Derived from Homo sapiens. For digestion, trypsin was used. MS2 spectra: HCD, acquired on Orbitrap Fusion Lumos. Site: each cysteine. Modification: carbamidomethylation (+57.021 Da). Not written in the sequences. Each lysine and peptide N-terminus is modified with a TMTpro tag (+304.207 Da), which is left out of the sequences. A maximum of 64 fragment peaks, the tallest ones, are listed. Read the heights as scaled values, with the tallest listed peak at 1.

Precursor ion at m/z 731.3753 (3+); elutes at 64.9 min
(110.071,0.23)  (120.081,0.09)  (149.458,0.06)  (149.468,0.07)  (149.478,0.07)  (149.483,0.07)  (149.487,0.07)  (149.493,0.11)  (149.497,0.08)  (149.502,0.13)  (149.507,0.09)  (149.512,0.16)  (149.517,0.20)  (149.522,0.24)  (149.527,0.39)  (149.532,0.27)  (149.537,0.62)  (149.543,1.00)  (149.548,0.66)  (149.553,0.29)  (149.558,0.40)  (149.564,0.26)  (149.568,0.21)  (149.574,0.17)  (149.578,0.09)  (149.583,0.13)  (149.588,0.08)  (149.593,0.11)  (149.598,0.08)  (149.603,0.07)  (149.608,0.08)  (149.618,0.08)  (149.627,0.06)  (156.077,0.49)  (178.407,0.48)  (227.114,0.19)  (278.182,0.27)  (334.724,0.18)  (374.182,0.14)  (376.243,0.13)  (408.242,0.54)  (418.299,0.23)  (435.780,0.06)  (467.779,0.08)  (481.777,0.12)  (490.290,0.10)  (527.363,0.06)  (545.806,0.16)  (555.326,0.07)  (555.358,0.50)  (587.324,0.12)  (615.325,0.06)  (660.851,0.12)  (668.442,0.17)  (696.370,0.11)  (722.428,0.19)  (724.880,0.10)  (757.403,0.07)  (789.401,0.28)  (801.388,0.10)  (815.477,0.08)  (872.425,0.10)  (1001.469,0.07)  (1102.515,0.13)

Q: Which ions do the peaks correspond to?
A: y1 (156.077); y2 (227.114); y3 (374.182); y5 (615.325); y7 (801.388); y8 (872.425); y9 (1001.469); y10 (1102.515); b1 (418.299); b2 (555.358); b2²⁺ (278.182); b3 (668.442); b3²⁺ (334.724); b4 (815.477); b4²⁺ (408.242); b5²⁺ (481.777); b6²⁺ (545.806); b8²⁺ (660.851); b9²⁺ (696.370); b10²⁺ (724.880); b11²⁺ (789.401); b7-H2O²⁺ (587.324); a2 (527.363); H immonium (110.071); F immonium (120.081)

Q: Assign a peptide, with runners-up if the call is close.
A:
- LHIM(ox)FQTEAGELQFAH (secure, 99%)